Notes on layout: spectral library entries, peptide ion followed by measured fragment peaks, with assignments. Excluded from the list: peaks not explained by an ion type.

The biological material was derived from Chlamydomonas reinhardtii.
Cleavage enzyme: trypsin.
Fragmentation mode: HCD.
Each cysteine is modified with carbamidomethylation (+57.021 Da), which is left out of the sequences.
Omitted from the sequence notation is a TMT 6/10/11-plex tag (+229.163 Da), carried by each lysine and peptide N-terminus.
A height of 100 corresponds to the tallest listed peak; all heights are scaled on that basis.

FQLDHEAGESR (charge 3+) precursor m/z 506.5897
<pre>
110.071,100 "imm(H)"
112.087,6 "imm(R-NH3)"
120.081,52 "imm(F)"
158.092,8 "y1-NH3"
175.118,25 "y1"
230.169,38 "intact tag"
245.123,9 "y2-NH3"
262.150,35 "y2"
377.237,13 "b1"
393.179,5 "y7(2+)"
435.736,19 "b5(2+)"
448.214,12 "y4"
500.256,6 "b6(2+)"
519.250,43 "y5"
618.379,11 "b3"
630.282,7 "y6-H2O"
648.292,29 "y6"
733.405,77 "b4"
785.350,10 "y7"
</pre>
Match confidence: 99%

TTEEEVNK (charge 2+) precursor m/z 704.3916
<pre>
230.170,100 "intact tag"
303.222,11 "a1"
331.217,16 "b1"
376.274,33 "y1"
432.263,5 "b2"
490.317,14 "y2"
561.307,17 "b3"
589.386,20 "y3"
662.355,5 "a4"
690.349,21 "b4"
695.383,17 "precursor-H2O(2+)"
695.876,5 "precursor-NH3(2+)"
718.428,17 "y4"
819.391,31 "b5"
847.471,7 "y5"
918.458,6 "b6"
976.518,5 "y6"
1032.503,6 "b7"
1077.563,16 "y7"
</pre>
Match confidence: 99%

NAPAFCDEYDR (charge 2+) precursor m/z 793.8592
<pre>
112.087,7 "imm(R-NH3)"
120.080,13 "imm(F)"
136.075,19 "imm(Y)"
158.092,13 "y1-NH3"
169.096,9 "int. AP"
175.118,100 "y1"
230.169,57 "intact tag"
273.118,14 "y2-NH3"
276.064,9 "int. CD"
316.216,21 "a1"
344.211,93 "b1"
387.253,46 "a2"
405.105,8 "int. CDE"
415.248,59 "b2"
423.131,7 "int. FCD"
436.180,8 "y3-NH3"
453.207,23 "y3"
555.343,10 "a4"
564.238,8 "y4-H2O"
582.249,66 "y4"
583.337,36 "b4"
591.220,11 "int. PAFCD"
697.275,7 "y5"
702.410,12 "a5"
730.405,24 "b5"
785.342,13 "precursor-NH3(2+)"
857.305,7 "y6"
1004.372,11 "y7"
1005.461,30 "b7"
1075.409,11 "y8"
1134.503,14 "b8"
1172.462,55 "y9"
1243.499,22 "y10"
</pre>
Match confidence: 99%

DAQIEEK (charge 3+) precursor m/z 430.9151
<pre>
215.138,38 "int. IE-CO"
225.122,4 "int. IE-H2O"
230.169,33 "intact tag"
243.133,12 "int. IE"
244.157,6 "y2-H2O(2+)"
345.196,19 "b1"
376.274,79 "y1"
388.238,13 "a2"
416.233,47 "b2"
487.306,23 "y2-H2O"
505.316,88 "y2"
516.296,24 "a3"
527.265,3 "b3-NH3"
544.291,100 "b3"
616.348,16 "y3-H2O"
629.380,5 "a4"
634.358,28 "y3"
657.375,10 "b4"
747.443,3 "y4"
</pre>
Match confidence: 99%

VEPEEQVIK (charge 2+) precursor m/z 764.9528
<pre>
227.102,6 "int. EP"
230.169,100 "intact tag"
301.242,30 "a1"
329.237,42 "b1"
356.144,7 "int. EPE"
376.274,65 "y1"
430.285,21 "a2"
458.279,79 "b2"
484.203,9 "int. PEEQ"
489.358,38 "y2"
583.270,8 "int. PEEQV"
588.426,14 "y3"
684.374,13 "b4"
699.458,4 "y4-NH3"
716.484,14 "y4"
755.949,6 "precursor-H2O(2+)"
785.421,7 "a5"
813.416,15 "b5"
845.526,14 "y5"
913.482,7 "a6"
941.474,31 "b6"
974.569,5 "y6"
1012.550,6 "a7"
1040.541,23 "b7"
1071.620,55 "y7"
1153.628,13 "b8"
1182.656,6 "y8-H2O"
1200.663,15 "y8"
</pre>
Match confidence: 99%